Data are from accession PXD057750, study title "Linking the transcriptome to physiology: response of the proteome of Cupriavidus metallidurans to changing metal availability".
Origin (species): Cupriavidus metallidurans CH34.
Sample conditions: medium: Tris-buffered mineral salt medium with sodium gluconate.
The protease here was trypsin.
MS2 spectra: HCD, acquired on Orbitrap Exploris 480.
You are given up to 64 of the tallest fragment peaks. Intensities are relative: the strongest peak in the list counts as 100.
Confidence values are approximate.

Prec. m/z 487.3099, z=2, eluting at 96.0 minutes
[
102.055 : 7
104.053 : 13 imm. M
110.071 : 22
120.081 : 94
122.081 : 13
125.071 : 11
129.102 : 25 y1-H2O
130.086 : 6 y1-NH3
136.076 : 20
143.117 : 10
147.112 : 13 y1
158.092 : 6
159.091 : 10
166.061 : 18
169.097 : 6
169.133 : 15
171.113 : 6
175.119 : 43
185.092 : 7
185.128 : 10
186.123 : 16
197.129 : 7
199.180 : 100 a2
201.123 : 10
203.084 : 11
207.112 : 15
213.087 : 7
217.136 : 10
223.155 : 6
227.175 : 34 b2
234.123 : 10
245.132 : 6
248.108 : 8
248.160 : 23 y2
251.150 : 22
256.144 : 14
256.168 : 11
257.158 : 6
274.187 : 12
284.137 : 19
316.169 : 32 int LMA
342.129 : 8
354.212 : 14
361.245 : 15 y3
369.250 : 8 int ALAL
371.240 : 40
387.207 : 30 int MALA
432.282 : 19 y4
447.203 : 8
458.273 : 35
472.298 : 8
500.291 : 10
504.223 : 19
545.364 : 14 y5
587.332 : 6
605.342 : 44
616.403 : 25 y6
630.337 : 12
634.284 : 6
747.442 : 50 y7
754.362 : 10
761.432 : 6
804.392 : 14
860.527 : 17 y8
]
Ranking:
1. ILMALALTK: 0.99
Explained intensity: 37% | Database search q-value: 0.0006 | Protein: Periplasmic L-asparaginase II (ansB, Q1LN10) | Residues: 353-361 | Measured neutral mass: 972.605 Da